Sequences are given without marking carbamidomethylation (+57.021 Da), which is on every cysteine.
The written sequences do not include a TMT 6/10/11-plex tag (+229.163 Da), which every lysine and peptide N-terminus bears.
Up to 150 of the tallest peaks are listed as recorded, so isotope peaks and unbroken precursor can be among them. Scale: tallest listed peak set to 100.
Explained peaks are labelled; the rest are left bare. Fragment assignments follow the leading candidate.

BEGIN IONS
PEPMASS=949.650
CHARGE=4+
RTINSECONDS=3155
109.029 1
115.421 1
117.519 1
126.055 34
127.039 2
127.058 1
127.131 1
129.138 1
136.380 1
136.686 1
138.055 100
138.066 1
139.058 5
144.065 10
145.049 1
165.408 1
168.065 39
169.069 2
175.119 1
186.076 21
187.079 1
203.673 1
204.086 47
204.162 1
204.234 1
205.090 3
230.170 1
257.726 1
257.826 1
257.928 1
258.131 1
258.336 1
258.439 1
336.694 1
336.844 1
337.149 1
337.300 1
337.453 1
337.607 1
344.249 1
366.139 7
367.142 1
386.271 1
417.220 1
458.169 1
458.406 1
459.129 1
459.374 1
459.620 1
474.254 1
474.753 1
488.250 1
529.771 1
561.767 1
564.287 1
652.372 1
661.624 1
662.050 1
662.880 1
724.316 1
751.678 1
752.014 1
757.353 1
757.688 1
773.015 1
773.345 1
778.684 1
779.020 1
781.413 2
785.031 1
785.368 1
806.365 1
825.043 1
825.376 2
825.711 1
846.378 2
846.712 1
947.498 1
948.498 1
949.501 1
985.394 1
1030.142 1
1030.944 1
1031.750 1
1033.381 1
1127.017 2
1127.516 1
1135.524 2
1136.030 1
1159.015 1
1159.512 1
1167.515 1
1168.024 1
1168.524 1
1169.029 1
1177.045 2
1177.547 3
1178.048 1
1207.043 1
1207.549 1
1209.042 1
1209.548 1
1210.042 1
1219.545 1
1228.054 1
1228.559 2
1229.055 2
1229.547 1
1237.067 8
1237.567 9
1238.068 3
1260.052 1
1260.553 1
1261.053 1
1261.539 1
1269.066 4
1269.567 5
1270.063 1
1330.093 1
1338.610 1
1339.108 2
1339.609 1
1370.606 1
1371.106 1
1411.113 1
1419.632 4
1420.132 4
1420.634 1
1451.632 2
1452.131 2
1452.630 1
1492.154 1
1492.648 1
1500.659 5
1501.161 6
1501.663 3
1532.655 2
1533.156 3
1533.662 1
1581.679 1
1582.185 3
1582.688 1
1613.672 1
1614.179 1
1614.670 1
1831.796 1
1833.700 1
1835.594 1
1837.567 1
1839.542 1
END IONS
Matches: no confident match

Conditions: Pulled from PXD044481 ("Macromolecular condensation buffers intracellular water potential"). The sample derives from Mus musculus. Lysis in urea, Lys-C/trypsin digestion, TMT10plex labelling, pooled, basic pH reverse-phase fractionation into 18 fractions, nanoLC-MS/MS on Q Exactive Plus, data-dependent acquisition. Digested with trypsin. Fragmentation = HCD.